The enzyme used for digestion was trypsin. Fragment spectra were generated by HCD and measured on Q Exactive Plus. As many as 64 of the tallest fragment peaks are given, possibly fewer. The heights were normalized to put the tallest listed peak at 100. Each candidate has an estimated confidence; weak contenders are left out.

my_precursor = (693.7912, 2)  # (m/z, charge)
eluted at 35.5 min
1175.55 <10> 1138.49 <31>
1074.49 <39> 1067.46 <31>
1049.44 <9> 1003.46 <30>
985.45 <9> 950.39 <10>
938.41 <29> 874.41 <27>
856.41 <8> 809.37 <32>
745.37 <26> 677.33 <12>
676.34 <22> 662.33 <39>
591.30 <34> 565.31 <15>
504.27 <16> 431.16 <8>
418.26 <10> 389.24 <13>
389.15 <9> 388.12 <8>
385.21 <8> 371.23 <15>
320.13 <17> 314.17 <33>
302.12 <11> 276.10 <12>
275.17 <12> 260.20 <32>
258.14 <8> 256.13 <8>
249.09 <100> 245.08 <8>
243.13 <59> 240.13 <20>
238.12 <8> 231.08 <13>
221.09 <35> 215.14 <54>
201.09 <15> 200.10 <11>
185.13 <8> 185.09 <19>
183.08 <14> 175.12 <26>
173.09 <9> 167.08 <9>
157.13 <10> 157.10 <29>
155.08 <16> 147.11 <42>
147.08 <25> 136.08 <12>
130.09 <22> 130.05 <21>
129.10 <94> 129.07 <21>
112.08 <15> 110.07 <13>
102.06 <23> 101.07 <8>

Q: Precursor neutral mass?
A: Taking the proton mass 1.00728 off the m/z and then multiplying by 2 gives 1385.568 Da.

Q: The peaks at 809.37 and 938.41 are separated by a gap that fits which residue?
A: The distance between the peaks is 129.04, which fits the residue mass of glutamate (E), 129.04.

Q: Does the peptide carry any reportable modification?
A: Reportable modification: yes; oxidation on M1 and oxidation on M6.

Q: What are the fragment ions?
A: 102.06 is Imm-E; 129.10 is y1-H2O; 130.09 is y1-NH3; 147.11 is y1; 185.09 is b2-CH4SO; 221.09 is a2; 231.08 is b2-H2O; 249.09 is b2; 256.13 is b3-CH4SO; 260.20 is y2; 302.12 is b3-H2O; 320.13 is b3; 371.23 is y3-H2O; 389.24 is y3; 431.16 is b4-H2O; 504.27 is y4; 591.30 is y5; 662.33 is y6; 745.37 is y7-CH4SO; 809.37 is y7; 874.41 is y8-CH4SO; 938.41 is y8; 1003.46 is y9-CH4SO; 1049.44 is y9-H2O; 1067.46 is y9; 1074.49 is y10-CH4SO; 1138.49 is y10

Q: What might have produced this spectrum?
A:
  M(+15.99)TAEEM(+15.99)ASDELK	firm, 99%

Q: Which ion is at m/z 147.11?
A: m/z: 147.11 | Ion: y1 | Description: the last residue (K), charge 1+

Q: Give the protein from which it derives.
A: Transcription elongation factor A protein 1 (TCEA1, P23193), residues 223 to 234.

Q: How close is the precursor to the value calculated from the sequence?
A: Theoretical m/z 693.7918; mass error -0.9 ppm.

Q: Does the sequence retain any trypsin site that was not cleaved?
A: None were missed.